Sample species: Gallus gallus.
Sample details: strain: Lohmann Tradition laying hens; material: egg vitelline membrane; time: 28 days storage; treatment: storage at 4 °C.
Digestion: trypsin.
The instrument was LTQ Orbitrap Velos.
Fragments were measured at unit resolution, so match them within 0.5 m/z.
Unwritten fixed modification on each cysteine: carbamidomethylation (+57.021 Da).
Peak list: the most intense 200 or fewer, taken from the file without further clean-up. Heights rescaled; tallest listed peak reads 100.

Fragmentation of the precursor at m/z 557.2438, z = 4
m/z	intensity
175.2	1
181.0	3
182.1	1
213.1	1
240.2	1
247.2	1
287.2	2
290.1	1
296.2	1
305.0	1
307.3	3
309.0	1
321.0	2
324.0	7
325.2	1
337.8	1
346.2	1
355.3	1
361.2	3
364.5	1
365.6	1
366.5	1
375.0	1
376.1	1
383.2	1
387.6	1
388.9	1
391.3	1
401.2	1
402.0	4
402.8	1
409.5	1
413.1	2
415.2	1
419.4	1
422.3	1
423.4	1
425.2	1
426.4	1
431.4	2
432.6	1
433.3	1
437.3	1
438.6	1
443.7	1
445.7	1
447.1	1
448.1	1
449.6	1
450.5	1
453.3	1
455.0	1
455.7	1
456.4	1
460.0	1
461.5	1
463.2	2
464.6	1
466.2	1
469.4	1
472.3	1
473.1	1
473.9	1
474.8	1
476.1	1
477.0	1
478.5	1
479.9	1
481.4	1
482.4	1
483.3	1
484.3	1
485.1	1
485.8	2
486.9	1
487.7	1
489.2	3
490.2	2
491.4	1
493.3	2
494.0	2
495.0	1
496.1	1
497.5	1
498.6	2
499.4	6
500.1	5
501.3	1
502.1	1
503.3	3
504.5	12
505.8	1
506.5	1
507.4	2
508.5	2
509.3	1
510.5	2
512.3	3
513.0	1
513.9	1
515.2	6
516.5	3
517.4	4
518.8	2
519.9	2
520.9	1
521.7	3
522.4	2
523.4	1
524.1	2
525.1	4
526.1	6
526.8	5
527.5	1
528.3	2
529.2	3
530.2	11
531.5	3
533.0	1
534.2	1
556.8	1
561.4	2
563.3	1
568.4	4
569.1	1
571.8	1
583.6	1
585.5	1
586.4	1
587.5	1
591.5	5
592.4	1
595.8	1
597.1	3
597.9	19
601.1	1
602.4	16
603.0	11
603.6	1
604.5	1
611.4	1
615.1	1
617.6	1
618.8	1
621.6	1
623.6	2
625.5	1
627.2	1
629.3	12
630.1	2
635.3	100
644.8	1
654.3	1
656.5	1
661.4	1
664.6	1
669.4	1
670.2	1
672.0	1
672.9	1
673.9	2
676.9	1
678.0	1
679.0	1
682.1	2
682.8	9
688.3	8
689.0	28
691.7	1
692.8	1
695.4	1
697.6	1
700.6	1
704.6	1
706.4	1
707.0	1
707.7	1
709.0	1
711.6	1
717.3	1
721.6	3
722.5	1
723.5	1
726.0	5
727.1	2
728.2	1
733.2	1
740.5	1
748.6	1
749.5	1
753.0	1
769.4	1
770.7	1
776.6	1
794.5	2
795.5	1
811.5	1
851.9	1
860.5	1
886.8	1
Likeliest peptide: YCLSDHSCPGAEKCCLLR
Confidence: very high, 99%
Could also be: none found
Formula: C90H144N28O30S4
Monoisotopic mass: 2224.9486 Da
Bond coverage: 7 of 17
Fragment matches: 324.0 b2, 524.1 b4, 530.2 y13^3, 561.4 y4, 602.4 y10^2, 635.3 y16^3, 688.3 y17^3, 726.0 y12^2